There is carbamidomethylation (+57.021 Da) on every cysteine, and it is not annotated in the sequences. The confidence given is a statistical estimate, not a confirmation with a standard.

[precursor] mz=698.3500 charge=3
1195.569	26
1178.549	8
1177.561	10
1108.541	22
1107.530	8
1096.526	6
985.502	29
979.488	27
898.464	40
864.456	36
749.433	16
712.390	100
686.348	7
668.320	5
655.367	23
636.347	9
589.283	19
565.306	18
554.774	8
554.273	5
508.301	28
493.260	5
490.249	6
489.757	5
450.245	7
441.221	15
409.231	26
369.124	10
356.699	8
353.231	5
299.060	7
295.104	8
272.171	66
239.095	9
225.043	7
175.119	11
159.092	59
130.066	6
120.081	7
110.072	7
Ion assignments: y1 = 175.119, y2 = 272.171, y3 = 409.231, y4 = 508.301, y5 = 655.367, y6 = 712.390, y6++ = 356.699, y7 = 898.464, y8 = 985.502, y8++ = 493.260, b3 = 353.231, b5 = 565.306, b6 = 636.347, b7 = 749.433, b8 = 864.456, b9 = 979.488, b9++ = 490.249, b10 = 1108.541, b10++ = 554.774, b11 = 1195.569, y7-NH3++ = 441.221, y9-H2O = 1096.526, b11-H2O = 1177.561, b11-NH3 = 1178.549, b11-H2O++ = 589.283, Imm-H = 110.072, Imm-F = 120.081, Imm-W = 159.092
Match: VPRPDALDN[Deamidated]ESWGFVHPR
Match probability: 75%
Close rivals: VPRPDALDNESWGFVHPR selected as M+1 15%
From protein: Reticulophagy regulator 3 (RETREG3, Q86VR2)
Position in protein: 116-133
Organism: Homo sapiens

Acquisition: The sample was taken from Homo sapiens. The peptides come from proteins digested with trypsin. The spectra were recorded with HCD fragmentation.